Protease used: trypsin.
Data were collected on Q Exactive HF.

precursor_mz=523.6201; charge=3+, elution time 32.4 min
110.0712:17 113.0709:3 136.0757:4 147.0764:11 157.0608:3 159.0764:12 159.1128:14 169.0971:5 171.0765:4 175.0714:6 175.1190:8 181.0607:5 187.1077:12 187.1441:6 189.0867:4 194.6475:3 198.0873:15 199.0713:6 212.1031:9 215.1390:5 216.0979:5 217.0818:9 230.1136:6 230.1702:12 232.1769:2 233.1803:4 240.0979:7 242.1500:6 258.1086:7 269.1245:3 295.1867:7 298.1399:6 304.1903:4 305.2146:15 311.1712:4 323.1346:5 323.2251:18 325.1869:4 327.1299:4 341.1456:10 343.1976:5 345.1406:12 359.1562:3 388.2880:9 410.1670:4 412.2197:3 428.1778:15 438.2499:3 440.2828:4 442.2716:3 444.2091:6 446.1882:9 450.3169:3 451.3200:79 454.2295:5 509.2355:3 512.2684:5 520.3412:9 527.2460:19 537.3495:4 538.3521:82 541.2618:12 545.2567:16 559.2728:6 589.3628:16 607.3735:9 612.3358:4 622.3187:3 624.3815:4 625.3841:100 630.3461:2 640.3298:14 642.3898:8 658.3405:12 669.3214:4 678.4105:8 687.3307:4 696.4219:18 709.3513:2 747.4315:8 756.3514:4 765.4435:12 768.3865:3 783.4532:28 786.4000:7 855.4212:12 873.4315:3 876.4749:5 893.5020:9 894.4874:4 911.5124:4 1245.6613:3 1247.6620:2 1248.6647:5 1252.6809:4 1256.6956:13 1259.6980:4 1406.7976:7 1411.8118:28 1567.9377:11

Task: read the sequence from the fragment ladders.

Precursor at m/z 523.6201 and 3+, hence neutral mass 1567.838 Da.

y ions: C-terminus first, starting mass water plus a proton (19.018):
y1 451.3200: +432.3022 = K(+304.21)
y2 538.3521: +87.0321 = S
y3 625.3841: +87.0320 = S
y4 696.4219: +71.0378 = A
y5 783.4532: +87.0313 = S
y6 911.5124: +128.0592 = Q
From the last y ion to the intact peptide (MH+): 657.33 = a stretch of undetermined residues

From a start of one proton (1.007), the b ions read from the N-terminal end:
b2 187.1077: +186.1004 = a mass that would fit S + V
b4 444.2091: +257.1014 = a mass that would fit A + W, or C(+57.02) + P, or E + Q
b5 545.2567: +101.0476 = T
b6 658.3405: +113.0838 = L/I
b7 786.4000: +128.0595 = Q
b8 873.4315: +87.0315 = S

The steps fix [186.1004 Da][257.1014 Da]TLQSASSK[+304.2071], where a mass stands for residues that they leave open. Any L could be I.

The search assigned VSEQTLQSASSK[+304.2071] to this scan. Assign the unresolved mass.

VS weighs 186.100, for the gap of 186.1004.
EQ weighs 257.101, for the gap of 257.1014.
Calculated mass 1567.838 Da; observed 1567.838 Da.

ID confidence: confident, 99%
Matched peaks:
147.08,SS-28 internal
157.06,SS-18 internal
159.08,SA internal
159.11,a2
169.10,b2-18
175.07,SS internal
187.11,b2
187.14,TL-28 internal
189.09,SE-28 internal
198.09,QS-18 internal
199.07,SE-18 internal
212.10,QT-18 internal
215.14,TL internal
216.10,QS internal
217.08,SE internal
230.11,QT internal
240.10,EQ-18 internal
242.15,LQ internal
258.11,EQ internal
298.14,b3-18
304.19,y3-18^2+
305.21,whole tag
325.19,QTL-18 internal
327.13,SEQ-18 internal
341.15,EQT-18 internal
343.20,QTL internal
345.14,SEQ internal
359.16,EQT internal
444.21,b4
446.19,SEQT internal
451.32,y1
520.34,y2-18
527.25,b5-18
538.35,y2
545.26,b5
607.37,y3-18
625.38,y3
630.35,a6
640.33,b6-18
658.34,b6
678.41,y4-18
696.42,y4
765.44,y5-18
768.39,b7-18
783.45,y5
786.40,b7
855.42,b8-18
873.43,b8
893.50,y6-18
894.49,y6-17
911.51,y6